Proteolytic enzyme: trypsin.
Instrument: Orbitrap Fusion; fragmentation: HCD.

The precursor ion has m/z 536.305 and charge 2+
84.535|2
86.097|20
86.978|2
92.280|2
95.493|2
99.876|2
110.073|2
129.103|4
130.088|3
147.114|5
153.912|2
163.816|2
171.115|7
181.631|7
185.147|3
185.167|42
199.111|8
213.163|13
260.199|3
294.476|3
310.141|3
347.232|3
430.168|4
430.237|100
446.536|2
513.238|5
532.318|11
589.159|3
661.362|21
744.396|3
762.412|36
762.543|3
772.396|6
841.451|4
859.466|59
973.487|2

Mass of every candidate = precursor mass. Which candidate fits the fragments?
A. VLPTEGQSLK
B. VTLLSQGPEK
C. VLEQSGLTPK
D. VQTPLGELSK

It's A: VLPTEGQSLK. How many b and y ions does each candidate match? 9 for A, 2 for B, 4 for C and 2 for D.

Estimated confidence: 99%
Marked peaks: 430.237 (y8 2+), 859.466 (y8), 185.167 (a2), 762.412 (y7), 661.362 (y6), 86.097 (L/I immonium), 213.163 (b2), 532.318 (y5), 199.111 (int(PT)), 171.115 (int(PT-CO)), 147.114 (y1), 513.238 (int(PTEGQ)), 841.451 (y8-H2O), 129.103 (y1-H2O), 744.396 (y7-H2O), 347.232 (y3), 260.199 (y2), 130.088 (y1-NH3)